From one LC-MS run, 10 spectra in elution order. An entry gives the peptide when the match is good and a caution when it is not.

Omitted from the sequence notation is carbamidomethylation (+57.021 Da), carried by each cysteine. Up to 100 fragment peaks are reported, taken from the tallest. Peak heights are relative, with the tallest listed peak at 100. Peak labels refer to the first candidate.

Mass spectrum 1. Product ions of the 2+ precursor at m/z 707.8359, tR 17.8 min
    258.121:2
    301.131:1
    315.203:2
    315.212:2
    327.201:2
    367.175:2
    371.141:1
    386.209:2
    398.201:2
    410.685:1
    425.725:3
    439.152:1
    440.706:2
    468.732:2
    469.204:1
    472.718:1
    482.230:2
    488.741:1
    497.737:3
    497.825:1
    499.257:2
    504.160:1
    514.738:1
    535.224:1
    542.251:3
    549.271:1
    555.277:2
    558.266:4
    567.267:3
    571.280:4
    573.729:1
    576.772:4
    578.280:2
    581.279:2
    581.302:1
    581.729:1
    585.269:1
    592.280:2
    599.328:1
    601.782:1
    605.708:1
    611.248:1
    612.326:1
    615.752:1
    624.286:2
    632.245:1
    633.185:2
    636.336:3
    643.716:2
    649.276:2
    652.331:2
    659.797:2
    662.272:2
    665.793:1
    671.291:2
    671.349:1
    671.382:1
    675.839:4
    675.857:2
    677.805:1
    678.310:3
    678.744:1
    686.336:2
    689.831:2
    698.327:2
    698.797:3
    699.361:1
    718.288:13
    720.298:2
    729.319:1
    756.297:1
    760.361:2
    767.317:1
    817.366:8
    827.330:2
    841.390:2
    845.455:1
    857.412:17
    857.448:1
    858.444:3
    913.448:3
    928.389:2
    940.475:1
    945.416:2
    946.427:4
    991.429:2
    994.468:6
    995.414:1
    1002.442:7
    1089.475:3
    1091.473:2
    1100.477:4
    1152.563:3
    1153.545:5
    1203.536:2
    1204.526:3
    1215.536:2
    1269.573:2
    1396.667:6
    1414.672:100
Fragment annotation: 315.203 -> y3; 488.741 -> y9-H2O²⁺; 497.737 -> y9²⁺; 558.266 -> b5; 576.772 -> y11²⁺; 760.361 -> y7; 841.390 -> b8; 857.412 -> y8; 994.468 -> y9; 1100.477 -> b10; 1152.563 -> y11; 1414.672 -> prec
Interpretation: YVASHPGEVCPAK, probability 35%

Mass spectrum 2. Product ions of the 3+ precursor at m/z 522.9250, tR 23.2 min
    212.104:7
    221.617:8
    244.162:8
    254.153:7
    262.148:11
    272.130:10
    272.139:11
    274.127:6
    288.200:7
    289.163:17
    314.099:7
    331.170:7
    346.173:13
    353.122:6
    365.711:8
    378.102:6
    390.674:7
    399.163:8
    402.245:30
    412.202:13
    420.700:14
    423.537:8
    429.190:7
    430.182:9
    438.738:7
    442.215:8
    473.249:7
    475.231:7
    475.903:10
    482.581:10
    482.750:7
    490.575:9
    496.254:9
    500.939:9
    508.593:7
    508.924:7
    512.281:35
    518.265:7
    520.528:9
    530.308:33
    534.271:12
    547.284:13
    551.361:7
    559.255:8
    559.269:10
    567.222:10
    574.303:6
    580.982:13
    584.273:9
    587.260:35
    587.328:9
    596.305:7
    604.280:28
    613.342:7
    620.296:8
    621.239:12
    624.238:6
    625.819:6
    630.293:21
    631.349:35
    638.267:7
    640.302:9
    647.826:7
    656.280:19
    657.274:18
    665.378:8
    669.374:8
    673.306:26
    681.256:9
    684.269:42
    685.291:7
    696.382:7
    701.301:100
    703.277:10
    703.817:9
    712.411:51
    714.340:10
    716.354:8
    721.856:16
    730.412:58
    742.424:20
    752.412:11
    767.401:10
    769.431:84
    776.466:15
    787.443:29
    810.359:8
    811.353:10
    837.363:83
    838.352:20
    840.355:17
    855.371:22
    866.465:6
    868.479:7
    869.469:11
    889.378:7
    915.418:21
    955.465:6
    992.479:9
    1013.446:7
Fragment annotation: nothing assigned
Interpretation: unknown

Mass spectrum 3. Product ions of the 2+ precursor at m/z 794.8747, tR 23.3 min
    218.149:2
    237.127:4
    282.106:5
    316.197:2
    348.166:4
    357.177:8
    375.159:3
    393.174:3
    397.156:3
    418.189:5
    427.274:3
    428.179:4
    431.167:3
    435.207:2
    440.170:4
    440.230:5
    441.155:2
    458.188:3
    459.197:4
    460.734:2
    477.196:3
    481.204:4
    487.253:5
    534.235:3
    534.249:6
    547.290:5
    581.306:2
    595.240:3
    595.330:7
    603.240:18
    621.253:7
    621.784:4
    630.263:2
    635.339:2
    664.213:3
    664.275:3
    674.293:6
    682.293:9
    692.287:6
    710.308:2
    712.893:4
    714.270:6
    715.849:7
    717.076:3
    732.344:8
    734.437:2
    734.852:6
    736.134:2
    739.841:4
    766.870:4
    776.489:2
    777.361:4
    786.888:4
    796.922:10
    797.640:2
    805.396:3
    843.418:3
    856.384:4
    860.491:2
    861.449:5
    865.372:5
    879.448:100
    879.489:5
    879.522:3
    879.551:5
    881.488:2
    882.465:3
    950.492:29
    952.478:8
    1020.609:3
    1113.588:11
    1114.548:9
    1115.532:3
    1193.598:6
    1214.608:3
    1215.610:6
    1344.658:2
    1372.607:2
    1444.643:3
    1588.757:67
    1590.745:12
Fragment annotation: 218.149 -> y2; 440.230 -> y8²⁺; 458.188 -> b5-H2O; 547.290 -> int PFSSK; 621.253 -> b6-H2O; 635.339 -> y6; 692.287 -> b7-H2O; 710.308 -> b7; 715.849 -> y13²⁺; 861.449 -> y8-H2O; 879.448 -> y8; 950.492 -> y9; 1214.608 -> y11; 1588.757 -> prec
Interpretation: GTDTTYAPFSSKDAK, probability 85%

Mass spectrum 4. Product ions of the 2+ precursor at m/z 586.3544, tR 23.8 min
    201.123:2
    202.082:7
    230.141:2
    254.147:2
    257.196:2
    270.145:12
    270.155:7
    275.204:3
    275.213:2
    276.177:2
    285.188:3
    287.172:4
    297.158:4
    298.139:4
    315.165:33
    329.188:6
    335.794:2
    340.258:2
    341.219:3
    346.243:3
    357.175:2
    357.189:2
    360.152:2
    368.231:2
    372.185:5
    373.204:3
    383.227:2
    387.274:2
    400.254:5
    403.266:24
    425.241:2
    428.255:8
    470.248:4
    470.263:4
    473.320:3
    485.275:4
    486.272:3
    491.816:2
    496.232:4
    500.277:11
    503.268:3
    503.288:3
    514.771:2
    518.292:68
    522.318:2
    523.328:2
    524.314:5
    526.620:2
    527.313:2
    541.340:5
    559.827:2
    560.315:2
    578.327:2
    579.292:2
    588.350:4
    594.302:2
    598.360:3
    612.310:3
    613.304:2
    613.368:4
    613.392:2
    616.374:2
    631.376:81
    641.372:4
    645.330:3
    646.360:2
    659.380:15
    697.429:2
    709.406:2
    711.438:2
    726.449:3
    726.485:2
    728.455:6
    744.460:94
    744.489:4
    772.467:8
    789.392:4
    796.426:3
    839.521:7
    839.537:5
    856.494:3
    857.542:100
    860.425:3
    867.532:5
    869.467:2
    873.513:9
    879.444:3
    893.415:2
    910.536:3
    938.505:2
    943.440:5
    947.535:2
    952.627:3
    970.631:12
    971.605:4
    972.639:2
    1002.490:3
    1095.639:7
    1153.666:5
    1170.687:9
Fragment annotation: 202.082 -> b2; 257.196 -> y2-H2O; 275.204 -> y2; 287.172 -> a3; 297.158 -> b3-H2O; 298.139 -> b3-NH3; 315.165 -> b3; 340.258 -> int ILI; 341.219 -> int NIL; 346.243 -> y3; 357.175 -> int IN(deam)GA; 372.185 -> int N(deam)GAK; 400.254 -> a4; 403.266 -> y4; 428.255 -> b4; 518.292 -> y5; 523.328 -> b5-H2O; 524.314 -> b5-NH3; 541.340 -> b5; 631.376 -> y6; 744.460 -> y7; 857.542 -> y8; 970.631 -> y9
Interpretation: SNILIIN(deam)GAKK, probability 99%

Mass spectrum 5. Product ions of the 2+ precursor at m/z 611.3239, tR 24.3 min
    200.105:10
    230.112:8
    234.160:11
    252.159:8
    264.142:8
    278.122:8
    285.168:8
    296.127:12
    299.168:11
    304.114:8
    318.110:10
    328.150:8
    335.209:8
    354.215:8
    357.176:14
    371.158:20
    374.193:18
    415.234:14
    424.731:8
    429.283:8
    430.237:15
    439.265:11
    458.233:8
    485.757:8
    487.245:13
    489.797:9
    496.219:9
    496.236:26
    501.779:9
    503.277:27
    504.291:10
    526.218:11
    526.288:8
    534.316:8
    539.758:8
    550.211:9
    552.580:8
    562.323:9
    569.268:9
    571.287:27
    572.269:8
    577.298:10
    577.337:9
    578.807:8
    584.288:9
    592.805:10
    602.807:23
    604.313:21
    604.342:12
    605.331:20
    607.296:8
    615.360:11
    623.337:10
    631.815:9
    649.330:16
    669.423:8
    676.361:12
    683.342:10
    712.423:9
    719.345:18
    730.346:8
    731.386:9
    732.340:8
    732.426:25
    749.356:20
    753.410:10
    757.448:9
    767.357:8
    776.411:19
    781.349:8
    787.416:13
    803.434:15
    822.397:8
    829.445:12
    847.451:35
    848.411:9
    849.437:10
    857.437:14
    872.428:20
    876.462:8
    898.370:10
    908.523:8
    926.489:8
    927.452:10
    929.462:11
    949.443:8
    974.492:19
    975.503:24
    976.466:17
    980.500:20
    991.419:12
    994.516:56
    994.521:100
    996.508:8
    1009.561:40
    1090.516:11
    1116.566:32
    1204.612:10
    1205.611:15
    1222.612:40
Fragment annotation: 503.277 -> y5; 602.807 -> prec-NH3²⁺; 604.342 -> y6; 732.426 -> y7; 829.445 -> y8-H2O; 847.451 -> y8; 976.466 -> b9; 994.521 -> y9
Interpretation: NIFDKTGAEVK, probability 99%

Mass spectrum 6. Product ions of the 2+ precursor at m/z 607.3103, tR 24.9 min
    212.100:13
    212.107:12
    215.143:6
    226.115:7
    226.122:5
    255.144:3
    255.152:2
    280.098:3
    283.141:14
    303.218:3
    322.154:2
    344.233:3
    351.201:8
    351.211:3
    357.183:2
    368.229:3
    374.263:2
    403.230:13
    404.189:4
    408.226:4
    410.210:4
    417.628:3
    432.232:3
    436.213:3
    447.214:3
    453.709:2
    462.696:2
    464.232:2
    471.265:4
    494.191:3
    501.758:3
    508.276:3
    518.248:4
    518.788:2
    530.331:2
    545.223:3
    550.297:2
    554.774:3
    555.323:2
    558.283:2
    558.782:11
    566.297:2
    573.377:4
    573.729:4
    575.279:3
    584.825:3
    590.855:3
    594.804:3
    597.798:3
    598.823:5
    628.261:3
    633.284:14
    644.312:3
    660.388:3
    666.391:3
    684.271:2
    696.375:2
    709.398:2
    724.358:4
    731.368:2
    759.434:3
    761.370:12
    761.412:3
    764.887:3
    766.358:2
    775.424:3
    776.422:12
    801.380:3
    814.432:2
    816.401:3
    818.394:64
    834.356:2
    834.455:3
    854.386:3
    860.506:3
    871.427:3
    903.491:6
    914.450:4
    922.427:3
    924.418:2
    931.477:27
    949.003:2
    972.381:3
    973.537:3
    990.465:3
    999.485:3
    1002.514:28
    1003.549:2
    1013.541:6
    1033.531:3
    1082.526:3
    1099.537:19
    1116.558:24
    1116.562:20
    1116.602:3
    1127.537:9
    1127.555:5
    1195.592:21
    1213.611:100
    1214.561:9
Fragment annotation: 212.100 -> b2; 255.144 -> a3; 283.141 -> b3; 403.230 -> y3; 436.213 -> b5-NH3; 501.758 -> y9²⁺; 518.248 -> y4; 558.782 -> y10²⁺; 633.284 -> y5; 696.375 -> b7; 761.370 -> y6; 801.380 -> y7-NH3; 818.394 -> y7; 914.450 -> y8-NH3; 922.427 -> b9-H2O; 931.477 -> y8; 1002.514 -> y9; 1099.537 -> y10-NH3; 1116.562 -> y10; 1213.611 -> prec
Interpretation: PNALGKDDEVR, probability 99%

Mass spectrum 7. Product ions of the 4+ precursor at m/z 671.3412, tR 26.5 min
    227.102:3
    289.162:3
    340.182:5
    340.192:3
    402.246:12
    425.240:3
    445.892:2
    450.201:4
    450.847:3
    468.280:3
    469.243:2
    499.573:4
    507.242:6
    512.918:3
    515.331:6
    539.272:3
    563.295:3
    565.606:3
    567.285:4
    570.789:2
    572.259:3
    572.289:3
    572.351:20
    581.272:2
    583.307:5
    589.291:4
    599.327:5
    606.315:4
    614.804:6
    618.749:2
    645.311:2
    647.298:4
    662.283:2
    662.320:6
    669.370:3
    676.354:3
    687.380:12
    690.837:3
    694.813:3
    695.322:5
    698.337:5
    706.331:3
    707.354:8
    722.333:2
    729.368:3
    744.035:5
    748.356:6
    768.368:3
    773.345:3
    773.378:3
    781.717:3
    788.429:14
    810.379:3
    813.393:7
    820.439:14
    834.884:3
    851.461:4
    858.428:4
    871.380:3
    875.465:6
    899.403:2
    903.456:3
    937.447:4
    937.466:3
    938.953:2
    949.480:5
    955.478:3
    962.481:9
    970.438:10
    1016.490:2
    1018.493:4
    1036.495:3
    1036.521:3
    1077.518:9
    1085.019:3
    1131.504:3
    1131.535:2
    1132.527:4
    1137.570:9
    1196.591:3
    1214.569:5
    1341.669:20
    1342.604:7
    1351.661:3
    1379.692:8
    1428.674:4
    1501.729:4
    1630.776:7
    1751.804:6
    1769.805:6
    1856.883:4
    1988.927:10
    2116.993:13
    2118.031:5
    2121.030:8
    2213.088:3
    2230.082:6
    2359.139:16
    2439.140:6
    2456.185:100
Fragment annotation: 227.102 -> int PE; 289.162 -> y2; 402.246 -> y3; 468.280 -> int PELK; 515.331 -> y4; 539.272 -> y10²⁺; 572.351 -> y5; 583.307 -> int PELKD; 614.804 -> y22⁴⁺; 687.380 -> y6; 694.813 -> y13²⁺; 698.337 -> int PELKDD; 706.331 -> y19³⁺; 744.035 -> y20³⁺; 788.429 -> y7; 858.428 -> y8-NH3; 875.465 -> y8; 937.447 -> y17²⁺; 938.953 -> b17-H2O²⁺; 962.481 -> y9; 1077.518 -> y10; 1214.569 -> y11; 1501.729 -> y14; 1630.776 -> y15; 1856.883 -> y17-NH3; 1988.927 -> y18; 2116.993 -> y19; 2213.088 -> y20-NH3; 2230.082 -> y20; 2359.139 -> y21; 2439.140 -> y22-NH3; 2456.185 -> y22
Interpretation: ILPELKDDKEISSHDSSTN(deam)GLINR, probability 99%

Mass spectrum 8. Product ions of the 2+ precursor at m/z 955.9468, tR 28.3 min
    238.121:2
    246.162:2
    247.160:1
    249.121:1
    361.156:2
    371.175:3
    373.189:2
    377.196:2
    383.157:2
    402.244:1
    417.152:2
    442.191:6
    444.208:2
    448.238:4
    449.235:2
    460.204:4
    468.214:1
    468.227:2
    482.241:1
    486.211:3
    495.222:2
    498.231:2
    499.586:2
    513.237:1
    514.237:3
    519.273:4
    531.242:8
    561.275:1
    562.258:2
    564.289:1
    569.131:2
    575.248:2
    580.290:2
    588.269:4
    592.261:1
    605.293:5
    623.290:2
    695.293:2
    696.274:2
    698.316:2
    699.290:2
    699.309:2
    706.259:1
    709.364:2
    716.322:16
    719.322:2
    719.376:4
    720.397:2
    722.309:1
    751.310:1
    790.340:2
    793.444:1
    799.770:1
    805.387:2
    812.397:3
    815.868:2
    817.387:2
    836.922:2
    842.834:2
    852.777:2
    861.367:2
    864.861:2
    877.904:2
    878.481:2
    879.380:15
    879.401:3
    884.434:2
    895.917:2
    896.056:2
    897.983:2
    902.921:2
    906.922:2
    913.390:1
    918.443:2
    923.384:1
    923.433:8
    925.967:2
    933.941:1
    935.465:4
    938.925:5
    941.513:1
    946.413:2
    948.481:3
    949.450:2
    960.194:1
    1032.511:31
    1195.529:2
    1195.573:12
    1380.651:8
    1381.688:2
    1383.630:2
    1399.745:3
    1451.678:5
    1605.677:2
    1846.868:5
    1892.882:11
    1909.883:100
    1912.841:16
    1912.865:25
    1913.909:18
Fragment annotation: 373.189 -> int VAAM; 377.196 -> y3; 442.191 -> b5-H2O; 448.238 -> y4; 460.204 -> b5; 468.227 -> y9²⁺; 513.237 -> b6-H2O; 519.273 -> y5; 531.242 -> b6; 588.269 -> b7; 698.316 -> b8-H2O; 699.290 -> b8-NH3; 716.322 -> b8; 719.376 -> y7; 812.397 -> y16²⁺; 861.367 -> b9-H2O; 879.380 -> b9; 918.443 -> y9-NH3; 935.465 -> y9; 1032.511 -> y10; 1195.573 -> y11; 1380.651 -> y13; 1451.678 -> y14
Interpretation: SAETAAGQYPSETVAAMAR, probability 99%

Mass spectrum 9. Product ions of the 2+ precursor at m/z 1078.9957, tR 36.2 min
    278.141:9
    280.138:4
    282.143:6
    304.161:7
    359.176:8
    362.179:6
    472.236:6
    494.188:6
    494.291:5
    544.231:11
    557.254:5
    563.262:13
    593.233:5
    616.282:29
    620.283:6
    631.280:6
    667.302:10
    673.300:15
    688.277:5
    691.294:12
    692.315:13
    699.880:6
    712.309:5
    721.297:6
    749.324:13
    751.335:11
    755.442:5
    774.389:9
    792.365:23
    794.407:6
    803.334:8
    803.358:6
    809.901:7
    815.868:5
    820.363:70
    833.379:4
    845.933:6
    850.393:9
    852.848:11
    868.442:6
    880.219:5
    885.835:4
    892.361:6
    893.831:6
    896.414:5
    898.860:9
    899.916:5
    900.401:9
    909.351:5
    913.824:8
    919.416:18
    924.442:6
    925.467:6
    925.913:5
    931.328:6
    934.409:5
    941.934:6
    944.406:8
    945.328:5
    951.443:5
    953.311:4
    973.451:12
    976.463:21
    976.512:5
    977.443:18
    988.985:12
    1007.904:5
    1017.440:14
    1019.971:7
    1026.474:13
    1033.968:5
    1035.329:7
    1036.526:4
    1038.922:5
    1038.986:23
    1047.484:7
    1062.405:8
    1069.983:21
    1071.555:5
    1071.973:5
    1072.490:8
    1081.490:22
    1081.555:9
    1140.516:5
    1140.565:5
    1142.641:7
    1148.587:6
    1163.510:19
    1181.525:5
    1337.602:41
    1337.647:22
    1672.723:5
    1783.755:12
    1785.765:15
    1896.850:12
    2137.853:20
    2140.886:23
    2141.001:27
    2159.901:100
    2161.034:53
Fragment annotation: 304.161 -> y2; 359.176 -> b3; 563.262 -> y5; 616.282 -> b5; 620.283 -> y6; 673.300 -> b6; 749.324 -> y7; 803.334 -> b7-NH3; 820.363 -> b7; 899.916 -> y17²⁺; 900.401 -> b8-NH3; 919.416 -> y9; 976.463 -> y10; 1069.983 -> prec-H2O²⁺; 1163.510 -> b10-H2O; 1181.525 -> b10; 1337.602 -> y13
Interpretation: CVVQEGFPTYGGLEGGAMER, probability 99%

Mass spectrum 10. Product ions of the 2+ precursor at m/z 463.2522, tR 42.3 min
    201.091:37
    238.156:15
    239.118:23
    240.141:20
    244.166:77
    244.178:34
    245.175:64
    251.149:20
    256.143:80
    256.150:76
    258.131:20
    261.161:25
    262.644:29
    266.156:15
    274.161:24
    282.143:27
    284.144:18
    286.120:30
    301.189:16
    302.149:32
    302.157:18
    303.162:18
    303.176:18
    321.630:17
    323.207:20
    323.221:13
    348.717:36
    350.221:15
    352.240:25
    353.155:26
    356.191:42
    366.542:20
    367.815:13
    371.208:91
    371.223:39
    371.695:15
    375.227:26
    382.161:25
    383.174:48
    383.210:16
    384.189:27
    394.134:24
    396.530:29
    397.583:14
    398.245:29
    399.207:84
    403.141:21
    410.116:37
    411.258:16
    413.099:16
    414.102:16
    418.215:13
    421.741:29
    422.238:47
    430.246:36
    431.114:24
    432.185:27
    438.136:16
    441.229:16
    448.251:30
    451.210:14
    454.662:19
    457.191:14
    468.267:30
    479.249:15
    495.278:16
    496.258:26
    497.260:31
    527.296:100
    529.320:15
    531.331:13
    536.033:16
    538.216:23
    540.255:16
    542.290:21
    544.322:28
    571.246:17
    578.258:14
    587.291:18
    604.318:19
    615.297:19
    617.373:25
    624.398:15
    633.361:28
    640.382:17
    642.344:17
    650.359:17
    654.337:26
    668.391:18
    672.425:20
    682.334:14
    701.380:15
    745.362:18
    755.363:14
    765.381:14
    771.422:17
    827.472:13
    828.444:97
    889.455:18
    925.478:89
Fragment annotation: 244.166 -> y2; 258.131 -> a3; 286.120 -> b3; 399.207 -> b4; 430.246 -> y3; 468.267 -> a5; 496.258 -> b5; 527.296 -> y4; 640.382 -> y5; 682.334 -> b6; 771.422 -> y6; 828.444 -> y7
Interpretation: PGMLPWPK, probability 99%

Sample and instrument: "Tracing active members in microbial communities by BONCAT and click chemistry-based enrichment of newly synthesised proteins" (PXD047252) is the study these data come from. Species listed for the study: Saccharomyces cerevisiae and Escherichia coli str. K-12 substr. W3110. Conditions of this sample: extract: newly synthesised protein eluate (amino acid-blocked streptavidin beads). The proteins had been digested by trypsin. Mass spectrometer used: Bruker Daltonics timsTOF series.